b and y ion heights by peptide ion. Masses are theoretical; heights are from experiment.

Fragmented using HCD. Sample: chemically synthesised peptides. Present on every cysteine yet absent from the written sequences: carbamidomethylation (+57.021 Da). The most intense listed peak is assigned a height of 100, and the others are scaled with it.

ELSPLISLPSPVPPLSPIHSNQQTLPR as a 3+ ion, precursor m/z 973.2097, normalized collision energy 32
175.119 <1%> [y1]
243.134 <2%> [b2]
272.172 <4%> [y2]
330.166 <2%> [b3]
385.256 <1%> [y3]
427.219 <2%> [b4]
486.303 <1%> [y4]
540.303 <6%> [b5]
540.781 <2%> [y9++]
614.362 <1%> [y5]
645.849 <2%> [y11++]
653.387 <4%> [b6]
689.365 <2%> [y12++]
740.419 <3%> [b7]
742.421 <1%> [y6]
745.907 <1%> [y13++]
794.434 <4%> [y14++]
842.960 <100%> [y15++]
853.503 <1%> [b8]
856.464 <1%> [y7]
892.494 <1%> [y16++]
941.021 <7%> [y17++]
943.496 <4%> [y8]
984.537 <3%> [y18++]
1033.063 <25%> [y19++]
1080.554 <4%> [y9]
1089.605 <4%> [y20++]
1133.121 <6%> [y21++]
1134.641 <1%> [b11]
1189.663 <1%> [y22++]
1193.639 <1%> [y10]
1246.205 <1%> [y23++]
1290.691 <8%> [y11]
1294.732 <1%> [y24++]
1338.248 <1%> [y25++]
1377.723 <3%> [y12]
1490.807 <1%> [y13]
1587.860 <3%> [y14]
1684.913 <12%> [y15]
1783.981 <1%> [y16]
1881.034 <1%> [y17]

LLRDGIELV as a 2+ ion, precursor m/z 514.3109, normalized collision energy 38
118.086 <15%> [y1]
227.175 <2%> [b2]
231.170 <12%> [y2]
278.166 <1%> [b5++]
383.277 <4%> [b3]
399.229 <1%> [b7++]
498.303 <4%> [b4]
555.325 <12%> [b5]
668.409 <26%> [b6]
797.452 <100%> [b7]
801.446 <3%> [y7]
910.536 <8%> [b8]
914.531 <1%> [y8]

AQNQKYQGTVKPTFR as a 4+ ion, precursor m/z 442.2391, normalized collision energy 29
175.119 <10%> [y1]
200.103 <30%> [b2]
260.648 <24%> [y4++]
314.146 <4%> [b3]
322.187 <3%> [y2]
324.695 <6%> [y5++]
374.229 <4%> [y6++]
423.235 <11%> [y3]
431.214 <2%> [b7++]
453.264 <30%> [y8++]
482.256 <3%> [b13+++]
484.937 <3%> [y12+++]
510.249 <2%> [b9++]
520.288 <100%> [y4]
522.951 <69%> [y13+++]
565.637 <5%> [y14+++]
570.299 <3%> [b5]
598.825 <37%> [y10++]
648.383 <13%> [y5]
662.872 <35%> [y11++]
726.902 <6%> [y12++]
747.451 <7%> [y6]
905.520 <8%> [y8]
1033.579 <2%> [y9]

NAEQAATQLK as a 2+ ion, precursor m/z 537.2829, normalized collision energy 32
147.113 <14%> [y1]
186.087 <100%> [b2]
260.197 <19%> [y2]
280.674 <1%> [y5++]
315.130 <58%> [b3]
316.192 <1%> [y6++]
380.222 <5%> [y7++]
388.255 <17%> [y3]
443.188 <6%> [b4]
444.743 <2%> [y8++]
489.303 <44%> [y4]
514.226 <5%> [b5]
560.340 <56%> [y5]
585.263 <1%> [b6]
631.377 <85%> [y6]
686.310 <1%> [b7]
759.436 <52%> [y7]
814.369 <1%> [b8]
888.479 <55%> [y8]
927.453 <1%> [b9]
959.516 <4%> [y9]

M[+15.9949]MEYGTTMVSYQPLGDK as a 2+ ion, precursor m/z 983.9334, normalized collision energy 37
147.113 <3%> [y1]
262.140 <2%> [y2]
279.083 <35%> [b2]
319.161 <26%> [y3]
408.126 <28%> [b3]
432.245 <10%> [y4]
529.298 <100%> [y5]
657.357 <2%> [y6]
820.420 <7%> [y7]
907.452 <24%> [y8]
1006.520 <8%> [y9]
1137.561 <8%> [y10]
1238.609 <3%> [y11]
1396.678 <7%> [y13]

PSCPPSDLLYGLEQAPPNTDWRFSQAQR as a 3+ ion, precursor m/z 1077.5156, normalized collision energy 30
175.119 <17%> [y1]
185.092 <12%> [b2]
303.178 <3%> [y2]
345.123 <25%> [b3]
442.175 <7%> [b4]
539.781 <37%> [y8++]
589.305 <3%> [y5]
736.374 <4%> [y6]
741.287 <4%> [b7]
753.366 <3%> [y12++]
801.892 <48%> [y13++]
837.411 <10%> [y14++]
854.371 <3%> [b8]
901.440 <10%> [y15++]
965.961 <12%> [y16++]
967.455 <6%> [b9]
1022.503 <4%> [y17++]
1051.014 <24%> [y18++]
1078.554 <100%> [y8]
1132.546 <22%> [y19++]
1187.540 <4%> [b11]
1189.088 <10%> [y20++]
1193.581 <3%> [y9]
1245.630 <17%> [y21++]
1294.629 <4%> [y10]
1300.624 <4%> [b12]
1303.143 <5%> [y22++]
1346.659 <3%> [y23++]
1395.186 <17%> [y24++]
1443.712 <21%> [y25++]

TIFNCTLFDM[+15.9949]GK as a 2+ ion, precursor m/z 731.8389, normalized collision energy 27
147.113 <3%> [y1]
204.134 <11%> [y2]
215.139 <85%> [b2]
351.170 <22%> [y3]
362.207 <13%> [b3]
466.197 <37%> [y4]
476.250 <9%> [b4]
494.217 <11%> [y8++]
551.239 <10%> [y9++]
613.265 <55%> [y5]
624.773 <47%> [y10++]
636.281 <9%> [b5]
681.315 <3%> [y11++]
726.349 <35%> [y6]
737.329 <1%> [b6]
827.397 <51%> [y7]
850.413 <1%> [b7]
987.427 <54%> [y8]
1101.470 <61%> [y9]
1248.539 <100%> [y10]

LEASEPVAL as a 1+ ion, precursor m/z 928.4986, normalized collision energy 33
132.102 <2%> [y1]
203.139 <16%> [y2]
243.134 <55%> [b2]
302.207 <7%> [y3]
314.171 <26%> [b3]
399.260 <100%> [y4]
401.203 <11%> [b4]
528.303 <3%> [y5]
530.246 <7%> [b5]
627.298 <3%> [b6]
726.367 <3%> [b7]
797.404 <1%> [b8]

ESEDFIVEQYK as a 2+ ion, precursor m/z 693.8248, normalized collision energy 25
147.113 <7%> [y1]
217.082 <11%> [b2]
310.176 <16%> [y2]
346.124 <3%> [b3]
390.219 <1%> [y6++]
438.235 <15%> [y3]
461.151 <6%> [b4]
463.753 <2%> [y7++]
521.266 <1%> [y8++]
567.277 <52%> [y4]
585.787 <1%> [y9++]
608.220 <8%> [b5]
629.304 <1%> [y10++]
666.346 <100%> [y5]
721.304 <4%> [b6]
779.430 <57%> [y6]
820.372 <2%> [b7]
926.498 <21%> [y7]
949.415 <1%> [b8]
1041.525 <19%> [y8]
1077.474 <1%> [b9]
1170.568 <10%> [y9]
1240.537 <1%> [b10]
1257.600 <2%> [y10]

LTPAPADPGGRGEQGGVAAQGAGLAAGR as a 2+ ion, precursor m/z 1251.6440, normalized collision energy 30
175.119 <1%> [y1]
232.140 <1%> [y2]
303.178 <1%> [y3]
374.215 <1%> [y4]
544.320 <1%> [y6]
666.346 <1%> [b7]
672.379 <1%> [y8]
813.427 <1%> [y18++]
841.938 <1%> [y19++]
871.474 <1%> [y10]
918.975 <100%> [y21++]
942.512 <1%> [y11]
976.488 <1%> [y22++]
1033.542 <1%> [b11]
1060.533 <1%> [y24++]
1136.078 <1%> [b26++]
1144.578 <1%> [y26++]
1155.623 <1%> [y14]
1219.607 <1%> [b13]
1283.682 <1%> [y15]
1469.745 <1%> [y17]

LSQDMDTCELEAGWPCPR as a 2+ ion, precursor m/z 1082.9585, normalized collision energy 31
175.119 <4%> [y1]
201.123 <3%> [b2]
272.172 <16%> [y2]
329.182 <1%> [b3]
432.202 <7%> [y3]
444.209 <12%> [b4]
529.255 <100%> [y4]
690.276 <5%> [b6]
715.334 <16%> [y5]
772.356 <37%> [y6]
791.324 <3%> [b7]
843.393 <37%> [y7]
951.355 <2%> [b8]
972.436 <28%> [y8]
1080.397 <3%> [b9]
1085.520 <16%> [y9]
1214.562 <12%> [y10]
1374.593 <13%> [y11]
1475.641 <9%> [y12]
1590.667 <8%> [y13]

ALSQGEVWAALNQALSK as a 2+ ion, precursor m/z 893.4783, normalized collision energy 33
147.113 <5%> [y1]
185.128 <29%> [b2]
234.145 <20%> [y2]
272.160 <8%> [b3]
347.229 <15%> [y3]
400.219 <4%> [b4]
418.266 <19%> [y4]
457.241 <5%> [b5]
546.325 <14%> [y5]
586.283 <11%> [b6]
660.367 <35%> [y6]
665.362 <3%> [y12++]
685.352 <11%> [b7]
773.452 <32%> [y7]
844.489 <57%> [y8]
871.431 <5%> [b8]
915.526 <71%> [y9]
942.468 <8%> [b9]
1013.505 <3%> [b10]
1101.605 <100%> [y10]
1200.674 <35%> [y11]
1329.716 <9%> [y12]
1386.738 <25%> [y13]
1514.796 <1%> [y14]
1601.828 <3%> [y15]

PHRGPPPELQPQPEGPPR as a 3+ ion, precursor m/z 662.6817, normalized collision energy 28
175.119 <1%> [y1]
235.119 <3%> [b2]
272.172 <1%> [y2]
273.151 <1%> [b5++]
321.677 <5%> [b6++]
326.674 <7%> [y6++]
369.224 <2%> [y3]
370.204 <2%> [b7++]
390.704 <1%> [y7++]
391.220 <2%> [b3]
426.246 <7%> [y4]
434.725 <15%> [b8++]
439.230 <36%> [y8++]
448.242 <2%> [b4]
491.267 <24%> [b9++]
503.259 <1%> [y9++]
545.294 <1%> [b5]
555.289 <100%> [y5]
555.296 <100%> [b10++]
603.823 <4%> [b11++]
642.347 <2%> [b6]
652.341 <55%> [y6]
667.852 <21%> [b12++]
716.378 <1%> [b13++]
721.375 <1%> [y13++]
780.400 <4%> [y7]
780.900 <2%> [b14++]
798.412 <1%> [y15++]
809.410 <1%> [b15++]
868.442 <9%> [b8]
876.463 <3%> [y16++]
877.453 <84%> [y8]
944.992 <1%> [y17++]
981.526 <12%> [b9]
1005.511 <4%> [y9]
1109.585 <25%> [b10]
1118.595 <2%> [y10]
1334.696 <1%> [b12]

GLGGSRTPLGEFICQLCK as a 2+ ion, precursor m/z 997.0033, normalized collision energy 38
147.113 <27%> [y1]
171.113 <9%> [b2]
307.143 <97%> [y2]
420.228 <37%> [y3]
513.272 <17%> [b11++]
528.289 <19%> [b6]
548.286 <6%> [y4]
586.807 <21%> [b12++]
629.337 <20%> [b7]
708.317 <21%> [y5]
821.401 <7%> [y6]
839.473 <19%> [b9]
896.495 <14%> [b10]
968.469 <10%> [y7]
968.493 <10%> [y17++]
1025.537 <100%> [b11]
1172.606 <63%> [b12]
1285.690 <38%> [b13]
1445.721 <18%> [b14]
1573.779 <13%> [b15]